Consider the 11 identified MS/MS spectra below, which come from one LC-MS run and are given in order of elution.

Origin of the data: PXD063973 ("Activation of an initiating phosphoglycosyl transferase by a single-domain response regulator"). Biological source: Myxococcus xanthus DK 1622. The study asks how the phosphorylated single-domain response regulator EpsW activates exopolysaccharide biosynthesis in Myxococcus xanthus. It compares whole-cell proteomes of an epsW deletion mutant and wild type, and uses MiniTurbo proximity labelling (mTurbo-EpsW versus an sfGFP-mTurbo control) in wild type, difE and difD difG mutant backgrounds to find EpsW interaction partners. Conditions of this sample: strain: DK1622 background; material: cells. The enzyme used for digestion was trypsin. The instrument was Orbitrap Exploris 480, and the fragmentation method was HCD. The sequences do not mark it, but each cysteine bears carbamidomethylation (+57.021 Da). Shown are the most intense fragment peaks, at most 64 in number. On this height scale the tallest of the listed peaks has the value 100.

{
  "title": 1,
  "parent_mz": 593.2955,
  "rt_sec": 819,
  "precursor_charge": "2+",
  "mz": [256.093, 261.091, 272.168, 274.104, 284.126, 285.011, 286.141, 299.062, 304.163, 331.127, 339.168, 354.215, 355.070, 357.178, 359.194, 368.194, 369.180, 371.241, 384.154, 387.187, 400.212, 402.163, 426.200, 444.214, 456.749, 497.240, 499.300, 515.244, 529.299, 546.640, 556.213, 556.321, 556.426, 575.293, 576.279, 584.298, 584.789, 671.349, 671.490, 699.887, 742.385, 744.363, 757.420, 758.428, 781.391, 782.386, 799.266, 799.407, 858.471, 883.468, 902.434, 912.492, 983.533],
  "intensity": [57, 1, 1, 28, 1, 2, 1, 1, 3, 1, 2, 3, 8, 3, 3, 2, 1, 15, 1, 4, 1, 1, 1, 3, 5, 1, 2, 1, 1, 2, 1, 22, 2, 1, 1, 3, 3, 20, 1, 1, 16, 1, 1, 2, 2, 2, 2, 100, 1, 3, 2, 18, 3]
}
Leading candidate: DSALGADGQPVR
Match confidence: 0.99
Modifications: none | Molecular formula: C48H80N16O19 | Calculated monoisotopic mass: 1184.5786 Da | Intensity explained: 86% | Species: Myxococcus xanthus
Peaks accounted for:
799.407  y8
256.093  b3-H2O
274.104  b3
556.321  y5
671.349  y6
912.492  y9
742.385  y7
371.241  y3
456.749  y9++
387.187  b4
354.215  y3-NH3
983.533  y10
584.298  precursor-H2O++
357.178  internal LGAD
444.214  b5
359.194  a4
584.789  precursor-NH3++
782.386  y8-NH3
499.300  y4
781.391  y8-H2O
515.244  b6
497.240  b6-H2O
426.200  b5-H2O
369.180  b4-H2O

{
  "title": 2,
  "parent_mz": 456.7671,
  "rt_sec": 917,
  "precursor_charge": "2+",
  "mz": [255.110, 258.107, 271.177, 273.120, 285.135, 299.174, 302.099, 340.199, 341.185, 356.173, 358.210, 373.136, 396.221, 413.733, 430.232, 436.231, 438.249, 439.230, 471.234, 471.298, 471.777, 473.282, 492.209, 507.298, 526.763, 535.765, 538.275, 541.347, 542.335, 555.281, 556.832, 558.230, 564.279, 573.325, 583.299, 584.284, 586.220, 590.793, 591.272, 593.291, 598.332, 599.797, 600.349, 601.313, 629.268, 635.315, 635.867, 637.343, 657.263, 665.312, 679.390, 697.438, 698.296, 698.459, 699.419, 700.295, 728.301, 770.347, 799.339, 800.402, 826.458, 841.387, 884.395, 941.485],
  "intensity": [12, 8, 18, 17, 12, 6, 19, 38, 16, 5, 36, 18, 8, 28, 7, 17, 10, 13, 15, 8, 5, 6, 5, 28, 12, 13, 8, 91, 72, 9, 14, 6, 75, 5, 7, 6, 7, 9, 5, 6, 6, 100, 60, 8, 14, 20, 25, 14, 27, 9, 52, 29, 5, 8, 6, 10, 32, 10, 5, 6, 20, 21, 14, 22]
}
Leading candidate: NTGVPVVAR
Match confidence: 0.90
Modifications: none | Molecular formula: C39H69N13O12 | Calculated monoisotopic mass: 911.5189 Da | Intensity explained: 14% | Species: Myxococcus xanthus
Peaks accounted for:
541.347  y5
697.438  y7
271.177  y5++
273.120  b3
255.110  b3-H2O
Apparently also in the isolation window: TAAGEDFHAINPK, 3+, precursor 457.56. Ions: y3 358.210, y6 679.390, y7 826.458, y8 941.485

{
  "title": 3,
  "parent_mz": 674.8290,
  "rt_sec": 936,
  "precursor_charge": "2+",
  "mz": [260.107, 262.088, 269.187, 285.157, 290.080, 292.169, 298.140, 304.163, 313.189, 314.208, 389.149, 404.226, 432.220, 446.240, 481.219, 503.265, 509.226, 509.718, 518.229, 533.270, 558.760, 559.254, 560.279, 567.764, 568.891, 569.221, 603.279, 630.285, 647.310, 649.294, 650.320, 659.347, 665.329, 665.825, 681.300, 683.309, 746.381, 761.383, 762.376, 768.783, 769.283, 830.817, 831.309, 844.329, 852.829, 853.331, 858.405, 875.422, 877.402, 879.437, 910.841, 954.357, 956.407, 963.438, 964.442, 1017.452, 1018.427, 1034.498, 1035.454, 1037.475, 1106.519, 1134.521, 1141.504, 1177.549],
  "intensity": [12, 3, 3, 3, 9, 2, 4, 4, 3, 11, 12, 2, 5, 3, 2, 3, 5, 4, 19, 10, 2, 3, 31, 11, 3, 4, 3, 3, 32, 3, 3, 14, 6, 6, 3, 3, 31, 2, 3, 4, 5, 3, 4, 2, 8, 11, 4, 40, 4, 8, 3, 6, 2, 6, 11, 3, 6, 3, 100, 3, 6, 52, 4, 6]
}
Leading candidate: TLVCEVNTQER
Match confidence: 0.99
Modifications: only the fixed ones | Molecular formula: C54H93N17O21S | Calculated monoisotopic mass: 1347.6453 Da | Intensity explained: 66% | Species: Myxococcus xanthus
Peaks accounted for:
1035.454  y8
1134.521  y9
875.422  y7
647.310  y5
746.381  y6
518.229  y8++
260.107  internal VC
389.149  internal VCE
567.764  y9++
314.208  b3
533.270  y4
290.080  internal CE
1018.427  y8-NH3
665.825  precursor-H2O++
509.226  y8-H2O++
432.220  y3
509.718  y8-NH3++
304.163  y2
1017.452  y8-H2O
630.285  y5-NH3
559.254  y9-NH3++
603.279  b5
262.088  internal CE-CO
558.760  y9-H2O++

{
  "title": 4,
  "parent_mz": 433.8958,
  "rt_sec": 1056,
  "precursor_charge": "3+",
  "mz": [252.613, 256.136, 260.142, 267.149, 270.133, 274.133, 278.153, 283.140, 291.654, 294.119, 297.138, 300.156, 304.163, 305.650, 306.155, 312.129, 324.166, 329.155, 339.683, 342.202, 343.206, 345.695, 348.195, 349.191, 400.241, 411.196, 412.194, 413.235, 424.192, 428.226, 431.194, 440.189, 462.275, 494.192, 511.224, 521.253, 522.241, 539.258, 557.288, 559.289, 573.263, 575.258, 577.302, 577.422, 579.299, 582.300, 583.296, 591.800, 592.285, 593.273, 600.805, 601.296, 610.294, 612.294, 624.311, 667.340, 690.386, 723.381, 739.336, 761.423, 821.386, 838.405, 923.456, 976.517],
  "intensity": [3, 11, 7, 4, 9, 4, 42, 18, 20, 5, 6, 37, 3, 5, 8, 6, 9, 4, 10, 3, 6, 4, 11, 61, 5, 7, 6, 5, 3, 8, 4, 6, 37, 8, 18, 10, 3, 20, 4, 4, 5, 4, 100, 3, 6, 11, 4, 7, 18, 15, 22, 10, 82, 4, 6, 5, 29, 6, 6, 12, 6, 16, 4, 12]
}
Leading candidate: VSHSQALDIAMK
Match confidence: 0.99
Modifications: none | Molecular formula: C55H94N16O18S | Calculated monoisotopic mass: 1298.6653 Da | Intensity explained: 74% | Species: Myxococcus xanthus
Peaks accounted for:
577.302  y5
610.294  b6
349.191  y3
278.153  y2
462.275  y4
300.156  internal ALD
690.386  y6
600.805  y11++
539.258  b5
592.285  b6-H2O
838.405  b8
593.273  b6-NH3
976.517  y9
761.423  y7
582.300  a6
324.166  b3
270.133  b5++
306.155  b3-H2O
260.142  y2-H2O
591.800  y11-H2O++
411.196  b4
440.189  internal SHSQ
821.386  b8-NH3
723.381  b7
312.129  internal SHS
297.138  b6-NH3++
305.650  b6++
294.119  internal SHS-H2O
345.695  y6++
431.194  internal DIAM
559.289  y5-H2O
557.288  y10++
424.192  internal HSQA
342.202  internal LDI

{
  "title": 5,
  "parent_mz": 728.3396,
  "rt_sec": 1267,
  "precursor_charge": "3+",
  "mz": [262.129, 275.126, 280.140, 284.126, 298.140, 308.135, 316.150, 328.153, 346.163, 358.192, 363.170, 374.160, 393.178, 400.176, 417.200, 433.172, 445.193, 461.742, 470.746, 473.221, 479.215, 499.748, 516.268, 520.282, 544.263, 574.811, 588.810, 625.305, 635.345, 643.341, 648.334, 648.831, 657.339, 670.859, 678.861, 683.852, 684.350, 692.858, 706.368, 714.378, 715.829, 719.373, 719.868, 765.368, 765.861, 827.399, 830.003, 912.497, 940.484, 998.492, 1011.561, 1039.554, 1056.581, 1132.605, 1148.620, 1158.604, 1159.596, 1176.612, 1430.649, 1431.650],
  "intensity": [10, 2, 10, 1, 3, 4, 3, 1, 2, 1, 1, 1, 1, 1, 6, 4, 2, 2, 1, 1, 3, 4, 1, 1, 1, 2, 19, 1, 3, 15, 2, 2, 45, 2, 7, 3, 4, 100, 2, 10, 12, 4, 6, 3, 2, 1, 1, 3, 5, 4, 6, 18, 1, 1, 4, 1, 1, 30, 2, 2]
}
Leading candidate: FNTQYVPGYDPADPEGKER
Match confidence: 0.90
Modifications: none | Molecular formula: C97H139N25O33 | Calculated monoisotopic mass: 2181.9967 Da | Intensity explained: 8% | Species: Myxococcus xanthus
Peaks accounted for:
715.829  y13++
998.492  y9
499.748  y9++
765.368  y14++
1431.650  y13 isotope
1430.649  y13
358.192  y6++
473.221  b4-H2O
363.170  b3

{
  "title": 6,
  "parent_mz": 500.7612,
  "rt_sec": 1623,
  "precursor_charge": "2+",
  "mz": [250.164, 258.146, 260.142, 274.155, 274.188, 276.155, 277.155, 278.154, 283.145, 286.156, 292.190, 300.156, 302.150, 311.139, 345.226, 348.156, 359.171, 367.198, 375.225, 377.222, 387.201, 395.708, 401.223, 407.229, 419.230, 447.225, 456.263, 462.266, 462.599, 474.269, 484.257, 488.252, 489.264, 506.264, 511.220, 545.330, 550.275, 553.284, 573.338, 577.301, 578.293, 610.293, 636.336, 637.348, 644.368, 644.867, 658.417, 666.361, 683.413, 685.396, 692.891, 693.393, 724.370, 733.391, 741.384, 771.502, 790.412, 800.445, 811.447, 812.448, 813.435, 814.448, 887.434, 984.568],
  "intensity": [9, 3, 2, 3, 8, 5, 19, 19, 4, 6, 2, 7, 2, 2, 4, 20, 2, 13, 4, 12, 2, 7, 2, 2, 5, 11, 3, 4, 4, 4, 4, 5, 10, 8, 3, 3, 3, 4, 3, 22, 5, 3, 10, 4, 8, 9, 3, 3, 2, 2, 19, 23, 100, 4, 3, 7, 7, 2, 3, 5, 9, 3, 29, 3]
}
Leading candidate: LYFAEVMK
Match confidence: 0.99
Modifications: none | Molecular formula: C48H73N9O12S | Calculated monoisotopic mass: 999.5099 Da | Intensity explained: 51% | Species: Myxococcus xanthus
Peaks accounted for:
724.370  y6
887.434  y7
577.301  y5
348.156  internal FAE
277.155  b2
278.154  y2
377.222  y3
447.225  internal FAEV
506.264  y4
300.156  internal AEV
488.252  y4-H2O
283.145  internal YF-CO
511.220  internal YFAE
311.139  internal YF
260.142  y2-H2O

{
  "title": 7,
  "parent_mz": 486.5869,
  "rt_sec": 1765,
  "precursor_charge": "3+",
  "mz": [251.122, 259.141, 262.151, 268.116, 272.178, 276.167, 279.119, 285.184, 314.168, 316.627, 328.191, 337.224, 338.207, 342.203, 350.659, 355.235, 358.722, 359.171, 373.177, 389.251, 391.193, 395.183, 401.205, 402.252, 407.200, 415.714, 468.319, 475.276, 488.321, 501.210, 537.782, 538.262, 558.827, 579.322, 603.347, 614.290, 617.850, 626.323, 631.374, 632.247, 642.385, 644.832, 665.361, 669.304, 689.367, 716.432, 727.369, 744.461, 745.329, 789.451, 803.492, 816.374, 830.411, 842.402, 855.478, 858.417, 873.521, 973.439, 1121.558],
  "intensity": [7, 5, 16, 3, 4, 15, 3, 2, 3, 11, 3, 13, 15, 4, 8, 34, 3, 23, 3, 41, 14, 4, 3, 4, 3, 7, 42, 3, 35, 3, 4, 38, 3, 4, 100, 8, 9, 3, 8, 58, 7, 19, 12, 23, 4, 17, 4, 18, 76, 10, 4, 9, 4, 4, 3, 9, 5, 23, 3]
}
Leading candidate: IKDTLAFMFESR
Match confidence: 0.90
Modifications: none | Molecular formula: C66H104N16O19S | Calculated monoisotopic mass: 1456.7384 Da | Intensity explained: 14% | Species: Myxococcus xanthus
Peaks accounted for:
538.262  y4
669.304  y5
262.151  y2
391.193  y3
789.451  b7
816.374  y6
642.385  b6

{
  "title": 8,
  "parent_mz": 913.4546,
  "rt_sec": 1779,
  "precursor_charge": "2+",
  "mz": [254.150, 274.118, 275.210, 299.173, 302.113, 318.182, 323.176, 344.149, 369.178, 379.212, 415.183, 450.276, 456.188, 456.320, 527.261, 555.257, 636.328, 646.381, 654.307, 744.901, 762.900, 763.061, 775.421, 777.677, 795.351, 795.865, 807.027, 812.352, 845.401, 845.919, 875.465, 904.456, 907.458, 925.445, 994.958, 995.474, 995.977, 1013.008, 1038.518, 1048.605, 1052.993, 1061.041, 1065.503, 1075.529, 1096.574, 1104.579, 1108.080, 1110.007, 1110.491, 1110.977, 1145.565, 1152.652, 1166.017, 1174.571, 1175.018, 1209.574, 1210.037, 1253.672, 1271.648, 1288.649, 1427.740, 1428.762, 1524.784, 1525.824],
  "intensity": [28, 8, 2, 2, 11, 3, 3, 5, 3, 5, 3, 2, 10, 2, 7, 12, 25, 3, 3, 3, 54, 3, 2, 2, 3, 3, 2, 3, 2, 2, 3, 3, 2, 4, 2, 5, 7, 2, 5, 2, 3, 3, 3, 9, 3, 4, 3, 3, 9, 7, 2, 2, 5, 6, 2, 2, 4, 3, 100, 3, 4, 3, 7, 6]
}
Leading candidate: DWPGVPVGNEEGELISK
Match confidence: 0.99
Modifications: none | Molecular formula: C81H124N20O28 | Calculated monoisotopic mass: 1824.8894 Da | Intensity explained: 63% | Species: Myxococcus xanthus
Peaks accounted for:
1271.648  y12
762.900  y15++
254.150  internal PGV
636.328  y12++
555.257  b5
302.113  b2
456.188  b4
1075.529  y10
274.118  a2
527.261  a5
1524.784  y15
1427.740  y14
904.456  y8
646.381  y6
775.421  y7

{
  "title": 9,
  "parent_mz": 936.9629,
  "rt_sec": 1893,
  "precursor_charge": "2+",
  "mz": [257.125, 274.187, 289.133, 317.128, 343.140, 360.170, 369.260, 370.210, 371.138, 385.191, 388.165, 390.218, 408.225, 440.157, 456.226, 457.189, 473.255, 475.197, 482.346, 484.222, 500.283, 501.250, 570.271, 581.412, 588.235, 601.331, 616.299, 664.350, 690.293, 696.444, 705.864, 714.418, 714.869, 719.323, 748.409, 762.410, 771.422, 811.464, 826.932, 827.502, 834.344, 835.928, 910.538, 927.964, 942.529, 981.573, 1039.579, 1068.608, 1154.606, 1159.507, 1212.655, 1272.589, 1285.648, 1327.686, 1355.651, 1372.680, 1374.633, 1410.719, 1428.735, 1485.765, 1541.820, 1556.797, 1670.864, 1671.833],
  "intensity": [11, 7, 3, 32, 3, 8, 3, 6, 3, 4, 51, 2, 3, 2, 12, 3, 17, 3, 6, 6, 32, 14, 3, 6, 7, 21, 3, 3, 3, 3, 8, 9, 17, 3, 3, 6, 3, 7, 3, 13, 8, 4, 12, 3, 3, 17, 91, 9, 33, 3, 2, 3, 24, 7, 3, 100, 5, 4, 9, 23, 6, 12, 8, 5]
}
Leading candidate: MGQAISMDPDLLTPEVR
Match confidence: 0.99
Modifications: none | Molecular formula: C79H133N21O27S2 | Calculated monoisotopic mass: 1871.9121 Da | Intensity explained: 73% | Species: Myxococcus xanthus
Peaks accounted for:
1372.680  y12
1039.579  y9
388.165  b4
1154.606  y10
500.283  y4
317.128  b3
1285.648  y11
1485.765  y13
601.331  y5
473.255  a5
501.250  b5
827.502  y7
1556.797  y14
257.125  internal GQA
714.418  y6
360.170  a4
834.344  b8
274.187  y2
370.210  internal GQAI
484.222  b5-NH3
371.138  b4-NH3
1272.589  b12
927.964  precursor-H2O++
1159.507  b11
942.529  y8
570.271  b6-H2O
289.133  a3
719.323  b7

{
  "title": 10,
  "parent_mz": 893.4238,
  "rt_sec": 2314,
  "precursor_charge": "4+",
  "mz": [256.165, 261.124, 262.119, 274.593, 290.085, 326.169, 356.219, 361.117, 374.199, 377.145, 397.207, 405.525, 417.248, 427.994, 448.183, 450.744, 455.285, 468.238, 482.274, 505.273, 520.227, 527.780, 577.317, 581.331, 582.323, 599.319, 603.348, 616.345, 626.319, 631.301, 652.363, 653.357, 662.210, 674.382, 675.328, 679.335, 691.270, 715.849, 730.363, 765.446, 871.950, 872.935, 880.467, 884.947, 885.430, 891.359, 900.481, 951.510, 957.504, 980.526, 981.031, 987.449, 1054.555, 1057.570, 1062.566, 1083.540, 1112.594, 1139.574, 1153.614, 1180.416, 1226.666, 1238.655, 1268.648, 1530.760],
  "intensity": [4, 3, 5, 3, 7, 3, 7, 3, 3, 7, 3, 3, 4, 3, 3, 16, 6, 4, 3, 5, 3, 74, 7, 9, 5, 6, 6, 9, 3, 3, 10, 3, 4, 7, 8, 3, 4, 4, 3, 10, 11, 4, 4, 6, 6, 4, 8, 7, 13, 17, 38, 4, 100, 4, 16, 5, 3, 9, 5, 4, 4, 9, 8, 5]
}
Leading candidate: ALAPEVALDAMGVCEAEGDAANFDVPGPEASVLER
Match confidence: 0.90
Modifications: only the fixed ones | Molecular formula: C152H240N40O55S2 | Calculated monoisotopic mass: 3569.6654 Da | Intensity explained: 60% | Species: Myxococcus xanthus
Peaks accounted for:
1054.555  y10
527.780  y10++
450.744  y8++
957.504  y9
652.363  b7
765.446  b8
581.331  b6
1238.655  b13
1139.574  b12
900.481  y8
1268.648  y12
577.317  y11++
377.145  internal NFD
674.382  y6
951.510  b10
885.430  y17-NH3++
603.348  y5
262.119  internal NF
1153.614  y11
880.467  b9
256.165  b3
417.248  y3
397.207  internal APEV
326.169  internal PEV
448.183  internal ANFD
626.319  y12-NH3++
361.117  internal CEA

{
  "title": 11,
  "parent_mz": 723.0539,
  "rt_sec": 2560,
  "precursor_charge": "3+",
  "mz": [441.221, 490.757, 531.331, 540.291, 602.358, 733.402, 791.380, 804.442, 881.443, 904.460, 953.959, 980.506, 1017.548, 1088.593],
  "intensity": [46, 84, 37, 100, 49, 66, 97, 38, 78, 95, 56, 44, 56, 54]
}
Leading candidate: TPSAQPGEIVVALIEDEATVK
Match confidence: 0.90
Modifications: none | Molecular formula: C95H159N23O34 | Calculated monoisotopic mass: 2166.1420 Da | Intensity explained: 47% | Species: Myxococcus xanthus
Peaks accounted for:
791.380  y7
904.460  y8
881.443  b9
1017.548  y9
1088.593  y10
980.506  b10